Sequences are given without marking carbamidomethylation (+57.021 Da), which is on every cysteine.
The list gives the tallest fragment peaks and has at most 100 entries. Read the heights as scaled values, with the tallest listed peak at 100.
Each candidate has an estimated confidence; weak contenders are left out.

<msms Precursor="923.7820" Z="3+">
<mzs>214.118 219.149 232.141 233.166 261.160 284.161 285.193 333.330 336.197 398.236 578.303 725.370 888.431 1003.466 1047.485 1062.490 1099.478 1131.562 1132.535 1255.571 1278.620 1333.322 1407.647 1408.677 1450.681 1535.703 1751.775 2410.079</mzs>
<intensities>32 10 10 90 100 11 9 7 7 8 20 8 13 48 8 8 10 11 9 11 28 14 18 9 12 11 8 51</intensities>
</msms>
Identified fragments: y2 +GR at 232.14 | y5 +AQF at 578.30 | y6 +F at 725.37 | y7 +Y at 888.43 | y8 +D at 1003.47 | y9 +K at 1131.56 | y10 +F at 1278.62 | y11 +E at 1407.65 | y12 +Q at 1535.70 | y14 +TD at 1751.78 | y21 at 2410.08 | b2 +IF at 261.16 | a2 at 233.17 | internal VGG at 214.12
Best match: IFVGGVSQETTDQEFKDYFAQFGR
How sure: fairly high
Chemical formula: C126H181N31O40
Theoretical neutral mass: 2768.3082 Da
Precursor mass error: +5.8 ppm
Explained intensity: 77%
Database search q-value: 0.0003
Measured neutral mass: 2768.324 Da

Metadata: Species sampled: Verticillium dahliae JR2. Conditions of this sample: strain: JR2; material: mycelium; medium: potato dextrose medium; time: 72 h growth; extract: GFP-Trap affinity pull-down. The sample was digested using trypsin. The mass spectrometer was Q Exactive HF. Multiply charged fragments may be listed at their singly charged m/z, since the data were charge-deconvoluted.